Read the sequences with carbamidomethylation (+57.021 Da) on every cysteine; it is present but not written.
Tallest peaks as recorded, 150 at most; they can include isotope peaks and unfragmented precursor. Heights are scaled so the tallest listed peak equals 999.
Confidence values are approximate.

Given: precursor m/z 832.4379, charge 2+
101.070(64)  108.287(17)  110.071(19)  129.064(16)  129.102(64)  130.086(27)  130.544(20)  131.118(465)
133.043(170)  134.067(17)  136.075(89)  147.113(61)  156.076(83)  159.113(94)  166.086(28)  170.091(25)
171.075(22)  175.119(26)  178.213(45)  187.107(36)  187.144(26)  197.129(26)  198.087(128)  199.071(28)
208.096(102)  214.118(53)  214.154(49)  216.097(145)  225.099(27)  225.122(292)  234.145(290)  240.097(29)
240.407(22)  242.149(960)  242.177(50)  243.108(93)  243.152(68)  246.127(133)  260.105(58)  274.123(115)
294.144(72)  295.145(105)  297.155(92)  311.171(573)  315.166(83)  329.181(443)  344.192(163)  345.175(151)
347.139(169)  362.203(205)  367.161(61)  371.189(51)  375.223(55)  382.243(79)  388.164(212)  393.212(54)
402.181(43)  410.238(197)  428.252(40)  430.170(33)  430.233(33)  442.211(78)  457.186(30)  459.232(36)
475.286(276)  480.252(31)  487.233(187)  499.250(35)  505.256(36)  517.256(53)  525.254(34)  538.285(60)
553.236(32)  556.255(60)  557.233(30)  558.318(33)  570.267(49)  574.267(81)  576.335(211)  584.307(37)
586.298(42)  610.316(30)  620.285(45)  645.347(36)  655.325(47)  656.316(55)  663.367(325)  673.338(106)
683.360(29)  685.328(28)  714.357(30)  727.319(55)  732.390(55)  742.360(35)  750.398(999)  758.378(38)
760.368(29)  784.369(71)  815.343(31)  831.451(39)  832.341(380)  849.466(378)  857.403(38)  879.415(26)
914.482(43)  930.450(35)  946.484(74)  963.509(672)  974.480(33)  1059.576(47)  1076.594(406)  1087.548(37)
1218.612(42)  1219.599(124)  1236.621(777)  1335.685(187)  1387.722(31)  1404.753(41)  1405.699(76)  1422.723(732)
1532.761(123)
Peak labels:
147.11	y1
234.15	y2
362.20	y3
475.29	y4
576.34	y5
663.37	y6
750.40	y7
849.47	y8
963.51	y9
1076.59	y10
1236.62	y11
1335.69	y12
1422.72	y13
242.15	b2
329.18	b3
428.25	b4
914.48	b8
129.10	y1-H2O
130.09	y1-NH3
344.19	y3-H2O
345.18	y3-NH3
558.32	y5-H2O
732.39	y7-H2O
946.48	y9-NH3
1059.58	y10-NH3
1218.61	y11-H2O
1219.60	y11-NH3
1405.70	y13-NH3
1532.76	y14-H2O
225.12	b2-NH3
311.17	b3-H2O
410.24	b4-H2O
570.27	b5-H2O
683.36	b6-H2O
214.15	a2
159.11	int. SV-CO
187.11	int. SV
198.09	int. QS-H2O
214.12	int. NV
216.10	int. QS
246.13	int. CL-CO
260.11	int. VC
274.12	int. CL
297.16	int. QSV-H2O
315.17	int. QSV
347.14	int. SVC
388.16	int. CLN
487.23	int. VCLN
101.07	Q immonium
133.04	C(cam) immonium
243.15	b2 13C
Putative peptide: IQSVCLNVSSTLQSK (99%)
Molecular formula: C69H122N20O25S | Calculated monoisotopic mass: 1662.8611 Da | Mass error: +0.1 ppm | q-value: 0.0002

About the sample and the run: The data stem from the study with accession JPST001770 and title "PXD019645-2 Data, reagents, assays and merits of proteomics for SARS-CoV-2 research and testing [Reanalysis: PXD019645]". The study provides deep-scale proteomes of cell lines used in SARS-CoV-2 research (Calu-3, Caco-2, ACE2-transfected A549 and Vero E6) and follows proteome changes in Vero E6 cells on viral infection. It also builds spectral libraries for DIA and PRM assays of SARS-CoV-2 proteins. The protein sample was treated with trypsin for digestion. The measurements were made on Orbitrap Fusion Lumos.